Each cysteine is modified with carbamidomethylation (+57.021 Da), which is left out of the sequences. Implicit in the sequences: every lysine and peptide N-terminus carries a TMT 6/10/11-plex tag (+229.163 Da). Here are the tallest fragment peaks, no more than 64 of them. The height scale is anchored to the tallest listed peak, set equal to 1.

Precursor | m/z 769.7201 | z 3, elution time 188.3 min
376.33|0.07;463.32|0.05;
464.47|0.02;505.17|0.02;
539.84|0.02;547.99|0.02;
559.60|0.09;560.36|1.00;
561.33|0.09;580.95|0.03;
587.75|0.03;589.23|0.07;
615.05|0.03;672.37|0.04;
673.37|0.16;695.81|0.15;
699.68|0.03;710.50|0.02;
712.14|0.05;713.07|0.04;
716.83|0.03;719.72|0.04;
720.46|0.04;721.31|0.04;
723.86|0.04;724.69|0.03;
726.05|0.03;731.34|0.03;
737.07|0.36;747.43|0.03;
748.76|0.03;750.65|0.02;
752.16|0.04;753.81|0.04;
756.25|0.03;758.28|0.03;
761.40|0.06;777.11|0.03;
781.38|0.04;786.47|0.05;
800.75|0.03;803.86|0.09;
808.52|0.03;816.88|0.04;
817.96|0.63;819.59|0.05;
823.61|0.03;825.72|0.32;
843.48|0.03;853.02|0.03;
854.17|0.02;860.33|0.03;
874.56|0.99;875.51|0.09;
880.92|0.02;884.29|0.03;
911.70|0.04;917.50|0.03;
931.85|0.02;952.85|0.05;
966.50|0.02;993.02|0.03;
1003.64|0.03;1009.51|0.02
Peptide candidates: {"S[+79.9663]LDRLDS[+79.9663]VDMLLPSK": "99%"}
Modifications: phosphorylation on S1 and phosphorylation on S7; Monoisotopic mass: 2306.1400 Da; Error: -0.7 ppm; Share of listed intensity explained: 68%; Bonds covered: 8 of 14; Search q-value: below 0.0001
Peak identities:
560.36 y_3
874.56 b_12++
817.96 b_11++
737.07 precursor-H3PO4+++
825.72 b_12-H3PO4++
673.37 y_4
695.81 b_9++
561.33 y_3 isotope
376.33 y_1
786.47 y_5
463.32 y_2
781.38 b_4
539.84 b_7-H3PO4++
1009.51 b_6

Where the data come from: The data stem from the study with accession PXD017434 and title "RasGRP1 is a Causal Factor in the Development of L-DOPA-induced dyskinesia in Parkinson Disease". The sample derives from Mus musculus. The sample: material: striatum; treatment: L-DOPA; extract: phosphopeptide enrichment (Fe-NTA). The sample was digested using trypsin. Fragmentation: CID; instrument: Orbitrap Fusion. Fragments were measured at unit resolution, so match them within 0.5 m/z.